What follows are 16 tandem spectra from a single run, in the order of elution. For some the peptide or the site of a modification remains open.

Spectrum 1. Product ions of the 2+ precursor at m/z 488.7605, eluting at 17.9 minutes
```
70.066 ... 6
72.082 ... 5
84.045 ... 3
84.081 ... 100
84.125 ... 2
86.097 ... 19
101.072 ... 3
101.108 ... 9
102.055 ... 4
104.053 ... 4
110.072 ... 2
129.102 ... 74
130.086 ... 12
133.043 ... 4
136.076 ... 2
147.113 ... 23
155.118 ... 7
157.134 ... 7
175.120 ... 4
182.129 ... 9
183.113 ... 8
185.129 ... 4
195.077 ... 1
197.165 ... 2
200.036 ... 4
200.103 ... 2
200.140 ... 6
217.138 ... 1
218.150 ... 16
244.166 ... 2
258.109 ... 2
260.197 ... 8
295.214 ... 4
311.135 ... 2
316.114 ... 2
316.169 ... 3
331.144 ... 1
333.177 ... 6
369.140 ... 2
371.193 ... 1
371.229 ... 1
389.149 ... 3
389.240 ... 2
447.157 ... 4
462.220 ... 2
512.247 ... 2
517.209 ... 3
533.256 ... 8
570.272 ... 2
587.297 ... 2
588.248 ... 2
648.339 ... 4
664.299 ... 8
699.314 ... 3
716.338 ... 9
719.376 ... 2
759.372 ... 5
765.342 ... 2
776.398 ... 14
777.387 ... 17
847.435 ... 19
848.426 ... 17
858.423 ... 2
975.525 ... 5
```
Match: KALMAEN(deam)AK
How sure: secure
Fragment ions: 84.081 -> immonium K-17; 129.102 -> y1-18; 147.113 -> y1; 86.097 -> immonium L/I; 848.426 -> y8; 777.387 -> y7; 218.150 -> y2; 130.086 -> y1-17; 182.129 -> b2-18; 101.108 -> a1; 533.256 -> y5; 183.113 -> b2-17; 664.299 -> y6; 200.140 -> b2; 333.177 -> y3; 759.372 -> b7; 104.053 -> immonium M; 102.055 -> immonium E; 447.157 -> internal-MAEN(deam); 295.214 -> b3-18; 84.045 -> immonium E-18; 316.169 -> internal-ALM; 316.114 -> internal-AEN(deam); 462.220 -> y4

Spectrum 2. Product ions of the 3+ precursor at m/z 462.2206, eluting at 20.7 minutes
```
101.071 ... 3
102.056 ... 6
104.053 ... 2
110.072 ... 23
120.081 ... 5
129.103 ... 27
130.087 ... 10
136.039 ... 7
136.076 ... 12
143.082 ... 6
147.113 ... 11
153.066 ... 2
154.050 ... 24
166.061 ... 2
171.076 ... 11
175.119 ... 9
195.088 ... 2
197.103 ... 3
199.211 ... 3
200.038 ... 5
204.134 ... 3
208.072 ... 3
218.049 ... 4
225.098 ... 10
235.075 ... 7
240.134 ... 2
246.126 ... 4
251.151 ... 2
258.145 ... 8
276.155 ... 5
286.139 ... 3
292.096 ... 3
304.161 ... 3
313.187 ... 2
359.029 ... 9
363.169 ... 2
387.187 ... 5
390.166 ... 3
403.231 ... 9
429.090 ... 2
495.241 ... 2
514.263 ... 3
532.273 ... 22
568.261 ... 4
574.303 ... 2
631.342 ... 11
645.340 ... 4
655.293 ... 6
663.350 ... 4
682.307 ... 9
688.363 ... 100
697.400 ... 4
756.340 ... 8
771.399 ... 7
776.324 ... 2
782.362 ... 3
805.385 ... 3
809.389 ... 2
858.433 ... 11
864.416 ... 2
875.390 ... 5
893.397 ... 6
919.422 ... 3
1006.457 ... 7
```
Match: SHC(cam)ISHGINMTK
How sure: favoured
Fragment ions: 129.103 -> y1-18; 110.072 -> immonium H; 147.113 -> y1; 130.087 -> y1-17; 225.098 -> b2; 1006.457 -> b9; 645.340 -> y6-18; 663.350 -> y6; 390.166 -> b7^2+; 197.103 -> a2; 104.053 -> immonium M

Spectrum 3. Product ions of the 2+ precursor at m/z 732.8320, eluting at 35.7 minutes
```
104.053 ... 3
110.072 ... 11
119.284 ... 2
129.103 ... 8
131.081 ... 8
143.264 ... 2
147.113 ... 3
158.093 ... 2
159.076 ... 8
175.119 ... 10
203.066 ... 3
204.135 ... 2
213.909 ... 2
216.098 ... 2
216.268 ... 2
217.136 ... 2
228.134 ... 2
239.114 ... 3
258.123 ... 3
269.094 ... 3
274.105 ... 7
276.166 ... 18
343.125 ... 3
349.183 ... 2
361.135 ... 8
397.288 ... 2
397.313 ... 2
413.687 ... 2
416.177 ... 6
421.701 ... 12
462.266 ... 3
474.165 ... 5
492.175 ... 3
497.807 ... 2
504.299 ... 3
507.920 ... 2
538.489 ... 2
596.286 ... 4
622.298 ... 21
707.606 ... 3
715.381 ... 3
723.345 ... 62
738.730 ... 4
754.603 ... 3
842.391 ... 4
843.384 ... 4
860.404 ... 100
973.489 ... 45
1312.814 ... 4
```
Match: SADSMLHTC(cam)LSSR
How sure: secure
Fragment ions: 860.404 -> y7; 723.345 -> y6; 973.489 -> y8; 622.298 -> y5; 421.701 -> y7-18^2+; 110.072 -> immonium H; 175.119 -> y1; 159.076 -> b2; 131.081 -> a2; 361.135 -> b4; 274.105 -> b3; 474.165 -> b5-18; 596.286 -> y10^2+; 842.391 -> y7-18; 843.384 -> y7-17; 462.266 -> y4; 239.114 -> internal-HT; 343.125 -> b4-18; 203.066 -> internal-DS; 104.053 -> immonium M; 492.175 -> b5; 349.183 -> y3; 158.093 -> y1-17

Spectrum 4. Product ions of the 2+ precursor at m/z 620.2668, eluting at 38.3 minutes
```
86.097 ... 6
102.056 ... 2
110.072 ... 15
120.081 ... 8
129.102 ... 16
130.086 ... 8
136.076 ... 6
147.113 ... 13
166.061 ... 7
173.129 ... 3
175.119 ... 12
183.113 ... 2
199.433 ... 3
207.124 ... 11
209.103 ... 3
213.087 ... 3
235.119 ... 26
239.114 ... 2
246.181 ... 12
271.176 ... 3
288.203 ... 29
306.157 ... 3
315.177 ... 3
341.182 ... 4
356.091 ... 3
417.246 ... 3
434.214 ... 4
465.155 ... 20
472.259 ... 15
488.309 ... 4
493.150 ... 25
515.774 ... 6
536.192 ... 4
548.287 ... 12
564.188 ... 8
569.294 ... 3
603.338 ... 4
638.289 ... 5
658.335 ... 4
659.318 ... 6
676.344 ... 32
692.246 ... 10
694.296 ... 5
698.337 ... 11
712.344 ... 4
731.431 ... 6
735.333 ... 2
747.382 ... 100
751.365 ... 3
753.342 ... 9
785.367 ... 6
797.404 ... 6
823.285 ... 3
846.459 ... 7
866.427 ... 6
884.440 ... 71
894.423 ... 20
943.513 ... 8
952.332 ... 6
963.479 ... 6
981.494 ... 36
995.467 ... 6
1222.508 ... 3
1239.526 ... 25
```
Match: C(pyrocam)DPHAQMEIR
How sure: favoured
Fragment ions: 747.382 -> y6; 884.440 -> y7; 981.494 -> y8; 676.344 -> y5; 288.203 -> y2; 235.119 -> internal-PH; 1239.526 -> p; 493.150 -> b4; 465.155 -> a4; 110.072 -> immonium H; 548.287 -> y4; 175.119 -> y1; 207.124 -> internal-PH-28; 692.246 -> b6; 564.188 -> b5; 659.318 -> y5-17; 86.097 -> immonium L/I; 866.427 -> y7-18; 952.332 -> b8; 963.479 -> y8-18; 694.296 -> internal-PHAQME; 658.335 -> y5-18; 434.214 -> y7-17^2+; 536.192 -> a5; 417.246 -> y3; 823.285 -> b7; 213.087 -> internal-DP; 271.176 -> y2-17; 209.103 -> internal-HA; 306.157 -> internal-PHA; 356.091 -> b3; 102.056 -> immonium E

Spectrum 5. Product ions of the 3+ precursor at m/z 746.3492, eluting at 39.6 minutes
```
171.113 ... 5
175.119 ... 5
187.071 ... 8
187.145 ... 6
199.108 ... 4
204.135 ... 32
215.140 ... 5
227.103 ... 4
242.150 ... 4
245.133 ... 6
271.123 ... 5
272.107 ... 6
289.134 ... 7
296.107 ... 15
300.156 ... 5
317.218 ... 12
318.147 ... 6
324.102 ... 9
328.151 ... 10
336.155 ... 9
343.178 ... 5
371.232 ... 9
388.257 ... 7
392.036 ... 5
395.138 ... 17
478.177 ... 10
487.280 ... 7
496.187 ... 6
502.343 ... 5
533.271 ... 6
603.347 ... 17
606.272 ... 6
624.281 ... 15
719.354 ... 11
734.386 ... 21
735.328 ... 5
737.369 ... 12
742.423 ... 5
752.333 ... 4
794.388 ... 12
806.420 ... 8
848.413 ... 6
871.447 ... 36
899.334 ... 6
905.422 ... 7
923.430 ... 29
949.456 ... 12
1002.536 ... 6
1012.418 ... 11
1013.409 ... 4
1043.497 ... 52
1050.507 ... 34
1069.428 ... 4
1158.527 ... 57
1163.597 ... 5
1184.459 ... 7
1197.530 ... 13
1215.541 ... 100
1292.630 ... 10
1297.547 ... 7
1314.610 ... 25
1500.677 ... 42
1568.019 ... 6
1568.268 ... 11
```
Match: KC(cam)YATIGEVGN(deam)GDHMNTALGK
How sure: secure
Fragment ions: 1215.541 -> y12; 1158.527 -> y11; 1043.497 -> y10; 1500.677 -> y15; 871.447 -> y8; 204.135 -> y2; 923.430 -> b8; 1314.610 -> y13; 734.386 -> y7; 395.138 -> internal-C(cam)YA; 603.347 -> y6; 296.107 -> internal-C(cam)Y-28; 624.281 -> b5; 1197.530 -> y12-18; 317.218 -> y3; 737.369 -> b6; 794.388 -> b7; 719.354 -> b6-18; 371.232 -> y4-17; 324.102 -> internal-C(cam)Y; 336.155 -> internal-YAT; 187.071 -> internal-GE; 905.422 -> b8-18; 289.134 -> b2; 388.257 -> y4; 272.107 -> b2-17; 496.187 -> internal-C(cam)YAT; 187.145 -> internal-TI-28; 606.272 -> b5-18; 318.147 -> internal-YAT-18; 215.140 -> internal-TI; 300.156 -> internal-IGE; 171.113 -> internal-IG; 271.123 -> b2-18; 752.333 -> b14^2+; 242.150 -> internal-ALG

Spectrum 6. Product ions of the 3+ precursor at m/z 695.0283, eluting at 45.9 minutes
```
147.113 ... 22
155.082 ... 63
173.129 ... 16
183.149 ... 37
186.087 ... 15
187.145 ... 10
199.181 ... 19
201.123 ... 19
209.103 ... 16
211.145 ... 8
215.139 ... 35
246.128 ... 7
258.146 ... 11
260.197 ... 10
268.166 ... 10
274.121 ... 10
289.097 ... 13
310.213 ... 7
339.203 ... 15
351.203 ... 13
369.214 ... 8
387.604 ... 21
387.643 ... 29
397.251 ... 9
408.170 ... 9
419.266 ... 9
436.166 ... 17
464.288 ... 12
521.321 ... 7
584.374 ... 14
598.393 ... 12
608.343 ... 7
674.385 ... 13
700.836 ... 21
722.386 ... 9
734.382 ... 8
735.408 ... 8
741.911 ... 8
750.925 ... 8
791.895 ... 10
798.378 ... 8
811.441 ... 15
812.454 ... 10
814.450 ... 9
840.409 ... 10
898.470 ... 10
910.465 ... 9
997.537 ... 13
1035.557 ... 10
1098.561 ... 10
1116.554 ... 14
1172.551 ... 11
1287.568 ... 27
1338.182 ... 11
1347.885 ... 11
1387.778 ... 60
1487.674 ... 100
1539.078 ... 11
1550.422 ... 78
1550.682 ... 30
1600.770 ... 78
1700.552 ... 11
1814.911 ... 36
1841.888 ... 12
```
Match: GPITLLSLDNC(cam)SHNGDKLK with an M+1 precursor
How sure: secure
Fragment ions: 1600.770 -> y14; 155.082 -> b2; 1814.911 -> y16; 1287.568 -> y11; 147.113 -> y1; 700.836 -> y12^2+; 811.441 -> y7; 674.385 -> y6; 351.203 -> b4-18; 464.288 -> b5-18; 1172.551 -> y10; 791.895 -> y14-18^2+; 260.197 -> y2; 898.470 -> y8; 268.166 -> b3; 369.214 -> b4

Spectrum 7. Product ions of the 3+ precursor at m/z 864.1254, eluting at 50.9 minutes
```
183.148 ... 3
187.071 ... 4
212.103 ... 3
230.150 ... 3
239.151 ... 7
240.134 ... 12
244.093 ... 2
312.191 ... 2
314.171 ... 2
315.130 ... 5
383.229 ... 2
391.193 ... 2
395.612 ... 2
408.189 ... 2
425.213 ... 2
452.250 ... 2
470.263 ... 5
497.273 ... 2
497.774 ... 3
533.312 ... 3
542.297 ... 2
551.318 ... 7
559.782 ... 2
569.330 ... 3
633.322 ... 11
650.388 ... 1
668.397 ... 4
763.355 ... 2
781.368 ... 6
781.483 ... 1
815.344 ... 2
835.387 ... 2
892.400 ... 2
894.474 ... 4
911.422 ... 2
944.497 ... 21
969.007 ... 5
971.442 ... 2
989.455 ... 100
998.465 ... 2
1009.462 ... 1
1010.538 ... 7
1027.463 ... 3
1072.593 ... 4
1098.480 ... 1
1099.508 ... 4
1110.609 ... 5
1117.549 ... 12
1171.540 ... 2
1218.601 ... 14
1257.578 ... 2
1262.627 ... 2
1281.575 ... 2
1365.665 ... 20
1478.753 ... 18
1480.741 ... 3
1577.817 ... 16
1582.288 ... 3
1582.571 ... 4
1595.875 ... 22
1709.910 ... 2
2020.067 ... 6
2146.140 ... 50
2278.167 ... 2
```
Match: ADQKPITASVVLFTKPGSDIETDR with an M+2 precursor
How sure: secure
Fragment ions: 989.455 -> y9; 2146.140 -> y20; 1365.665 -> y12; 1478.753 -> y13; 1577.817 -> y14; 1218.601 -> y11; 1117.549 -> y10; 633.322 -> y5; 315.130 -> b3; 1110.609 -> b11; 470.263 -> internal-PITAS; 894.474 -> b9-18; 187.071 -> b2; 230.150 -> internal-TK; 497.774 -> b10-18^2+ iso1; 569.330 -> internal-PITASV; 497.273 -> b10-18^2+; 425.213 -> b4-18; 971.442 -> y9-18; 892.400 -> y8; 391.193 -> y3; 244.093 -> internal-DQ; 312.191 -> internal-PIT; 835.387 -> y7; 383.229 -> internal-PITA

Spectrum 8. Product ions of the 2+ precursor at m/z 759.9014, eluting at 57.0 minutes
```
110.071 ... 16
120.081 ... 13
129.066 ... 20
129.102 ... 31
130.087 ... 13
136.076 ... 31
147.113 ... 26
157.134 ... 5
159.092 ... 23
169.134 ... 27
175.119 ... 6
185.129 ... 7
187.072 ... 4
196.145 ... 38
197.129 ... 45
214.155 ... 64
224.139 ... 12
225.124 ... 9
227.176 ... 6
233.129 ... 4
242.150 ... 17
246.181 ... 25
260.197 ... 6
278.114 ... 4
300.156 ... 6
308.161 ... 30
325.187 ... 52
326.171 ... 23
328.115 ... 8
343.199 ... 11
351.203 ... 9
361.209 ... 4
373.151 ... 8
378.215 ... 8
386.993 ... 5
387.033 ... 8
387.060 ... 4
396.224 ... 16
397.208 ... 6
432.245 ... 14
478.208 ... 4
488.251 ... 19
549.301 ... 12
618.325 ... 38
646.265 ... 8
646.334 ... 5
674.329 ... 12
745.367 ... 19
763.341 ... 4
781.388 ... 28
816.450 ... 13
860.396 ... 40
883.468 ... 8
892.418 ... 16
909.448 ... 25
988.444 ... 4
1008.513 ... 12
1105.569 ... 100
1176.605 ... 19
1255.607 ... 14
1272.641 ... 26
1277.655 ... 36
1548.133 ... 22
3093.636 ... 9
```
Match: QITAPVQYWADVK
How sure: secure
Fragment ions: 1105.569 -> y9; 214.155 -> a2; 325.187 -> b3-18; 197.129 -> internal-PV; 618.325 -> y5; 1277.655 -> y11; 129.102 -> y1-18; 136.076 -> immonium Y; 781.388 -> y6; 169.134 -> internal-PV-28; 147.113 -> y1; 909.448 -> y7; 246.181 -> y2; 326.171 -> b3-17; 159.092 -> immonium W; 745.367 -> internal-PVQYWA; 488.251 -> internal-PVQY; 1176.605 -> y10; 242.150 -> b2; 396.224 -> b4-18; 892.418 -> y7-17; 1255.607 -> b11-18; 432.245 -> y4; 130.087 -> y1-17; 1008.513 -> y8; 224.139 -> b2-18; 674.329 -> internal-PVQYW; 343.199 -> b3; 225.124 -> b2-17; 373.151 -> internal-WAD; 883.468 -> b8-18; 397.208 -> b4-17; 478.208 -> internal-QYW; 361.209 -> y3; 187.072 -> internal-AD

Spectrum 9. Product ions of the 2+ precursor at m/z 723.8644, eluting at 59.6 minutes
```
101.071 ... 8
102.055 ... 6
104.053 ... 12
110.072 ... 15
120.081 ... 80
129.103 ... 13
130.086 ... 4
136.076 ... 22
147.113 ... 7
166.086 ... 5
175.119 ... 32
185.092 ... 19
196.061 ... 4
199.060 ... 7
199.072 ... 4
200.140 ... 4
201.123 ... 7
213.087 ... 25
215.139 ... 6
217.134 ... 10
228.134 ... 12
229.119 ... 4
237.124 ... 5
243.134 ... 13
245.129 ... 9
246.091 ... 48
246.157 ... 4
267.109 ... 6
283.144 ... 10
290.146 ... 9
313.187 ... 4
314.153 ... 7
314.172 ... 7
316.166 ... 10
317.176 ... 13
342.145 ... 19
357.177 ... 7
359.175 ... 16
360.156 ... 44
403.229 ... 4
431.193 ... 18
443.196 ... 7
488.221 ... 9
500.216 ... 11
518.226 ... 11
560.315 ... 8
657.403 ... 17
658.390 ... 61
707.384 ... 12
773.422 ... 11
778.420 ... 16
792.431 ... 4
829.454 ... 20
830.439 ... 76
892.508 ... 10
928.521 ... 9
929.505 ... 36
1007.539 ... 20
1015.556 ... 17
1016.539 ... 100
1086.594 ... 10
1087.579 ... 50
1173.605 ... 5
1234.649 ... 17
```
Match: DPFASVGDGVVLN(deam)R
How sure: secure
Fragment ions: 1016.539 -> y10; 120.081 -> immonium F; 830.439 -> y8; 658.390 -> y6; 1087.579 -> y11; 360.156 -> b3; 929.505 -> y9; 175.119 -> y1; 213.087 -> b2; 342.145 -> b3-18; 185.092 -> a2; 431.193 -> b4; 1234.649 -> y12; 773.422 -> y7; 500.216 -> b5-18; 518.226 -> b5; 217.134 -> internal-PF-28; 316.166 -> internal-PFA; 290.146 -> y2; 245.129 -> internal-PF; 201.123 -> internal-LN(deam)-28; 229.119 -> internal-LN(deam); 403.229 -> y3

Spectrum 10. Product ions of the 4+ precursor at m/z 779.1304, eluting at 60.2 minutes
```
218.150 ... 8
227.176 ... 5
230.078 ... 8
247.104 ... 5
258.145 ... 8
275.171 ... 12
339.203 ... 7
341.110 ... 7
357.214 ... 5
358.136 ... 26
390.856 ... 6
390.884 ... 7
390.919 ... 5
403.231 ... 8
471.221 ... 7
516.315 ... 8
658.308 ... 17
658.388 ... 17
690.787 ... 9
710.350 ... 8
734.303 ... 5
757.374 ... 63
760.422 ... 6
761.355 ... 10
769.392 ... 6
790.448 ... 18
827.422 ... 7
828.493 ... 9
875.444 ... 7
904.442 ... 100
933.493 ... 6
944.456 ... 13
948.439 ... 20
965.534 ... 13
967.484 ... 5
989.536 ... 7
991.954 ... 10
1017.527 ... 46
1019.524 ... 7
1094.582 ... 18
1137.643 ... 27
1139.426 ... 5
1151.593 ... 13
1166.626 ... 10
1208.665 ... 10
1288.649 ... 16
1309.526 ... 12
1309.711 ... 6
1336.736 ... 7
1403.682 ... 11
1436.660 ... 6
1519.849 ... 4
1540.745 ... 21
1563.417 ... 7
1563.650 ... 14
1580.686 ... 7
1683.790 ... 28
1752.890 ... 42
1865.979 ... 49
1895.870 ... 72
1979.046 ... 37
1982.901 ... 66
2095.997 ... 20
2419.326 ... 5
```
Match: KDDIDAVFILSPDYC(cam)HEEHAVAALQAGK with an M+1 precursor
How sure: secure
Fragment ions: 904.442 -> b8; 1895.870 -> y17; 1982.901 -> y18; 757.374 -> b7; 1017.527 -> b9; 1683.790 -> y15; 2095.997 -> y19; 948.439 -> y17^2+; 658.308 -> b6; 658.388 -> y7; 275.171 -> y3; 991.954 -> y18^2+; 828.493 -> y9; 516.315 -> y5; 258.145 -> y3-17; 403.231 -> y4; 989.536 -> a9; 227.176 -> internal-IL

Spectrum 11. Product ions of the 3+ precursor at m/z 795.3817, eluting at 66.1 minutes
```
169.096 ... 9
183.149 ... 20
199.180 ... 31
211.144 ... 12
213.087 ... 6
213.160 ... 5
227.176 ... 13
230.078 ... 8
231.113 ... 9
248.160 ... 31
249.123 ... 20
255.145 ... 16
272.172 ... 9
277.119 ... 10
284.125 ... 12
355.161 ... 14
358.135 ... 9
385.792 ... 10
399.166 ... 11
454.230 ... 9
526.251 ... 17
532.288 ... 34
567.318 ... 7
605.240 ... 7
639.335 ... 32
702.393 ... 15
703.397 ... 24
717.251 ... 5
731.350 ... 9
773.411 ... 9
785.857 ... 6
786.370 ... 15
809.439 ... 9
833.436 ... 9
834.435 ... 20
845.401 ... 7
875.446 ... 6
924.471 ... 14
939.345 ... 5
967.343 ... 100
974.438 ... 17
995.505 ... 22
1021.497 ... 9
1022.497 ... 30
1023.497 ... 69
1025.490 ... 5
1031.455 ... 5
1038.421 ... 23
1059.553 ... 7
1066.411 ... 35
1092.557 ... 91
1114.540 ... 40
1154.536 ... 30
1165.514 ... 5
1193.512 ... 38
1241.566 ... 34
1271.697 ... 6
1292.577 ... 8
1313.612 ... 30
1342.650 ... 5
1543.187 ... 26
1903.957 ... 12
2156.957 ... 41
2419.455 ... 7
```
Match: LLPDGSMGGDVEVPADAVLYDTK plus a sodium ion in place of a proton (+21.982 Da), site not determined
How sure: uncertain
Fragment ions: 1092.557 -> y10; 1193.512 -> b12; 639.335 -> y5; 248.160 -> y2; 199.180 -> a2; 995.505 -> y9; 526.251 -> y4; 924.471 -> y8; 355.161 -> internal-PADA; 227.176 -> b2; 284.125 -> internal-PAD; 809.439 -> y7; 454.230 -> internal-PADAV; 1292.577 -> b13; 230.078 -> internal-GGD; 567.318 -> internal-PADAVL; 1165.514 -> a12; 1342.650 -> y12

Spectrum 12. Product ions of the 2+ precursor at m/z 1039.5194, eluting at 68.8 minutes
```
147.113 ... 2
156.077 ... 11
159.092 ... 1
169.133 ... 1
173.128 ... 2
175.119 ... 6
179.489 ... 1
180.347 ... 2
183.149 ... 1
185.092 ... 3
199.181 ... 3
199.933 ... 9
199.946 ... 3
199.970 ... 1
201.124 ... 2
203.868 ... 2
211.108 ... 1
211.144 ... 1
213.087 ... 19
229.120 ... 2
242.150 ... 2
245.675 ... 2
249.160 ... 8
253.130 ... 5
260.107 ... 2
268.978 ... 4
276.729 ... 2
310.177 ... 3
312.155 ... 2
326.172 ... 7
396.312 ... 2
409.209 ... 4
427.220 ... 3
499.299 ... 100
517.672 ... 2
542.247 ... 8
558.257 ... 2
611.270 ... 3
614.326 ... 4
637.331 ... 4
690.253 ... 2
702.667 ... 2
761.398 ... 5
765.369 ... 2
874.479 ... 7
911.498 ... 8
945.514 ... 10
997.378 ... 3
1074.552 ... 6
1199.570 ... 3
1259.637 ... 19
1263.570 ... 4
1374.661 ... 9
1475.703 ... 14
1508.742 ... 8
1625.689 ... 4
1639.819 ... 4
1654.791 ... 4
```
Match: LYPDLTDGQEALFDPNIR with an M+1 precursor
How sure: secure
Fragment ions: 499.299 -> y4; 213.087 -> internal-PD; 1259.637 -> y11; 1475.703 -> y13; 945.514 -> y8; 1374.661 -> y12; 249.160 -> a2; 542.247 -> internal-PDLTD; 874.479 -> y7; 326.172 -> internal-PDL; 1074.552 -> y9; 175.119 -> y1; 761.398 -> y6; 614.326 -> y5; 427.220 -> internal-PDLT; 185.092 -> internal-PD-28; 201.124 -> internal-DL-28; 229.120 -> internal-DL

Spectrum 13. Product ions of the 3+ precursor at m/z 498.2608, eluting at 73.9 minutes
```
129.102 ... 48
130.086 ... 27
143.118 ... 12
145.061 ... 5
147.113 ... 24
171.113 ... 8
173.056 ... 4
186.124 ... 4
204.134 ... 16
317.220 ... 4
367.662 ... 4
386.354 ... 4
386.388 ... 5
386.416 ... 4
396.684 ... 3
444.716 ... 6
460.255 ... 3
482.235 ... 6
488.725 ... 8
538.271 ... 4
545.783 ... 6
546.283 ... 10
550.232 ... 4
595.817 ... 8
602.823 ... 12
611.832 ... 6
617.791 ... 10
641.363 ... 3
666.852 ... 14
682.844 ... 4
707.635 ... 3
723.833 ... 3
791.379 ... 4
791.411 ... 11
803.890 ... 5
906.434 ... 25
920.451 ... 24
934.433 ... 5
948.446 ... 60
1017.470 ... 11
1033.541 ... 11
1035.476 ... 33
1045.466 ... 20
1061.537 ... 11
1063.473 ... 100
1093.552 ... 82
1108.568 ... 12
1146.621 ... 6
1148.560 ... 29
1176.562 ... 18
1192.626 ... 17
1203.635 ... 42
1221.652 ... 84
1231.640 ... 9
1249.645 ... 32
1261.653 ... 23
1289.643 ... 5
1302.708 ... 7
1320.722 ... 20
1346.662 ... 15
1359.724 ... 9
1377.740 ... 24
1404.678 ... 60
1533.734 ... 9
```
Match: DGVLQNVGLELLGK with a calcium ion in place of two protons (+37.947 Da) (unlocalised)
How sure: probable
Fragment ions: 1063.473 -> b10; 1221.652 -> y11; 129.102 -> y1-18; 1203.635 -> y11-18; 1035.476 -> a10; 1148.560 -> a11; 130.086 -> y1-17; 1377.740 -> y13; 147.113 -> y1; 1261.653 -> a12; 1320.722 -> y12; 1045.466 -> b10-18; 1176.562 -> b11; 204.134 -> y2; 1346.662 -> b13; 143.118 -> internal-GL-28; 1108.568 -> y10; 1359.724 -> y13-18; 171.113 -> internal-GL; 1302.708 -> y12-18; 545.783 -> y10-18^2+; 145.061 -> a2; 1289.643 -> b12; 186.124 -> y2-18; 173.056 -> b2; 317.220 -> y3

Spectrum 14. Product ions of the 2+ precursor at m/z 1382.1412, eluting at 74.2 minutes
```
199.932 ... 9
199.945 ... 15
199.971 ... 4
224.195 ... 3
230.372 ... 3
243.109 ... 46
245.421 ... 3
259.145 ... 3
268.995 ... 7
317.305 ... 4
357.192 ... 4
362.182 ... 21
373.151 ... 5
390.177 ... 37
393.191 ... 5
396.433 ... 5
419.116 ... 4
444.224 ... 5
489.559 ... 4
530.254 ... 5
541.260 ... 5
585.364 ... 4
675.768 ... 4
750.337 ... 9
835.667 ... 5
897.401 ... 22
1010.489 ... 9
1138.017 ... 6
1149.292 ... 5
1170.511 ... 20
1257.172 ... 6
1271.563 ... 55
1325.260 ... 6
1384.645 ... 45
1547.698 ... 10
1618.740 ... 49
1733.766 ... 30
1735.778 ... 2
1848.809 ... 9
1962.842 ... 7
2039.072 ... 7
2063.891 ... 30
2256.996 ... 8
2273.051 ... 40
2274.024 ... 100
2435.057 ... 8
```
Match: NAGFVPITNDDAYITC(cam)LFGYHMSR with an M+1 precursor
How sure: secure
Fragment ions: 2274.024 -> y19; 1271.563 -> y10; 1618.740 -> y13; 243.109 -> b3; 1384.645 -> y11; 390.177 -> b4; 2063.891 -> y17; 1733.766 -> y14; 897.401 -> y7; 362.182 -> a4; 1170.511 -> y9; 1547.698 -> y12; 750.337 -> y6; 1848.809 -> y15; 1010.489 -> y8; 2256.996 -> y19-17; 1962.842 -> y16; 530.254 -> y4; 393.191 -> y3; 541.260 -> internal-PITND; 373.151 -> b4-17; 1735.778 -> b16-17

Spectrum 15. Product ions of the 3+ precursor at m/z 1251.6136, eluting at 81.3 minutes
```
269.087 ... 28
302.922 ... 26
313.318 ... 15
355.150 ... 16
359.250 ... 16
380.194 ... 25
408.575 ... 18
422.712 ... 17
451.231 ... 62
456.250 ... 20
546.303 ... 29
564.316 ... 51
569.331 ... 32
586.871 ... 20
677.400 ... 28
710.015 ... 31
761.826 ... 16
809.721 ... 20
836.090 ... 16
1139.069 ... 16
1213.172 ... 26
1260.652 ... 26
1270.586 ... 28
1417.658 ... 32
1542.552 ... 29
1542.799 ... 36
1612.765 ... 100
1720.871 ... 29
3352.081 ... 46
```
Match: EIHALLPDESKEYADLLMAPVFTGEELSVDEYK with an M+1 precursor
How sure: uncertain
Fragment ions: 1612.765 -> y14; 451.231 -> b4; 564.316 -> b5; 546.303 -> b5-18; 677.400 -> b6; 380.194 -> b3

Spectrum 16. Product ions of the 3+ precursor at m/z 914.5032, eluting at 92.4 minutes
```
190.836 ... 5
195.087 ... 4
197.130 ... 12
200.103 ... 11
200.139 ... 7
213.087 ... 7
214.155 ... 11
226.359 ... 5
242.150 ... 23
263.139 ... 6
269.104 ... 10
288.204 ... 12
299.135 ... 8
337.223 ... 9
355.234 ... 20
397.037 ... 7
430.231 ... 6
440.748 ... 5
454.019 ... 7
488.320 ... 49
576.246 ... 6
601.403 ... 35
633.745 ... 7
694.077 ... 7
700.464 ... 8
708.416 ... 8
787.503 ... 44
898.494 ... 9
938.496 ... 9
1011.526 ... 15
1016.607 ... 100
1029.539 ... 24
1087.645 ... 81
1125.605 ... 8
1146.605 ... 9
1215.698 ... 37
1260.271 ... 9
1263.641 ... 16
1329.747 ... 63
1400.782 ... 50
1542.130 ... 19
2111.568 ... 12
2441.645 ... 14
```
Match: QILVQSGTAMLAQANQATQSVLSLLR
How sure: secure
Fragment ions: 1016.607 -> y9; 1087.645 -> y10; 1329.747 -> y12; 1400.782 -> y13; 488.320 -> y4; 787.503 -> y7; 1215.698 -> y11; 601.403 -> y5; 1029.539 -> b10; 242.150 -> b2; 355.234 -> b3; 1011.526 -> b10-18; 288.204 -> y2; 214.155 -> a2; 200.103 -> internal-AQ; 898.494 -> b9; 337.223 -> b3-18; 700.464 -> y6; 1125.605 -> b11-17

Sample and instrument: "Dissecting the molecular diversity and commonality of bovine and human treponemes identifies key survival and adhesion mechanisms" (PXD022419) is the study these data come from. Sample conditions: organism: Treponema phagedenis; material: cell pellet. Protease for the digest: trypsin. Instrument for these spectra: Q Exactive.